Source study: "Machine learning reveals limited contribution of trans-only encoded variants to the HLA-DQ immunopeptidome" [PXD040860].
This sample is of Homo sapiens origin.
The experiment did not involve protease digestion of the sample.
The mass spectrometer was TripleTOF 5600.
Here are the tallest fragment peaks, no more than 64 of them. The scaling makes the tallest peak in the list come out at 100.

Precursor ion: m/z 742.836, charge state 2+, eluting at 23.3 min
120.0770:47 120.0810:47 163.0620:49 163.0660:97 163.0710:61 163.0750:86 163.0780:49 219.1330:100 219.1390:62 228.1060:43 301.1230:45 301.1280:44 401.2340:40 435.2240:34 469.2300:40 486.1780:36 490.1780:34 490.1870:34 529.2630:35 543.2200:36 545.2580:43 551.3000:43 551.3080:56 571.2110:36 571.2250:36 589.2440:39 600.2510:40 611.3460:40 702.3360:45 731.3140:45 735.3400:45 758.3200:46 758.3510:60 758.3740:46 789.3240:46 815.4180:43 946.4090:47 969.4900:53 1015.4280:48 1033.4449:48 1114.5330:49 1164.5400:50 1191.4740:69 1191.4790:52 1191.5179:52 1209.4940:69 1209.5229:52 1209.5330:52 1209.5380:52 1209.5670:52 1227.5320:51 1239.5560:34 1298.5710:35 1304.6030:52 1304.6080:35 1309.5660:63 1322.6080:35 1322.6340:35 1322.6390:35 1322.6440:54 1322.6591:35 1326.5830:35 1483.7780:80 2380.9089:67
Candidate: GTSFDIHYGSGSLSG
Confidence in the match: probable
Molecular formula: C64H93N17O24 | Calculated mass: 1483.6579 Da | Share of listed intensity explained: 15% | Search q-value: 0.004 | Species: Homo sapiens
Assignments: 163.0710 = y2 +SG | 1239.5560 = y12 | 1326.5830 = y13 +S | 758.3510 = b7 | 1209.5229 = b12 | 1322.6080 = b13 +L | 490.1870 = b5-H2O | 1191.5179 = b12-H2O | 1304.6030 = b13-H2O | 120.0810 = imm F